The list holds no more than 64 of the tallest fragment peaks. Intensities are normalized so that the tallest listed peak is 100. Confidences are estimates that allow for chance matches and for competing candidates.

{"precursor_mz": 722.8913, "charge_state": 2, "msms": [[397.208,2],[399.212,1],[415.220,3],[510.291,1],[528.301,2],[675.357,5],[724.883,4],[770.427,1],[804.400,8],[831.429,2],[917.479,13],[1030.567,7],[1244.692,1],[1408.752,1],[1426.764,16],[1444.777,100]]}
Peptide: EAK(+86.04)ILEYISHR
Confidence in the match: highly likely
Mods: hydroxyisobutyrylation on K3; Monoisotopic mass: 1443.7722 Da; Protein match: Endoribonuclease LACTB2 (Lactb2, Q99KR3); Measured neutral mass: 1443.768 Da; Order not shown by the fragments: E1-A2, Y7-I8, S9-R11
Ions assigned:
m/z 399.212: y3
m/z 675.357: y5
m/z 804.400: y6
m/z 917.479: y7
m/z 1030.567: y8
m/z 1244.692: y9
m/z 415.220: b3
m/z 528.301: b4
m/z 770.427: b6
m/z 397.208: b3-H2O
m/z 510.291: b4-H2O
m/z 1444.777: parent

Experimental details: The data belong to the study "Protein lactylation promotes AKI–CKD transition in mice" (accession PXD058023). The specimen is from Mus musculus. Conditions of this sample: material: kidney. The protease used was trypsin. Instrument used: timsTOF Pro. Processing: isotope clusters collapsed and converted to charge 1; other peaks left as measured.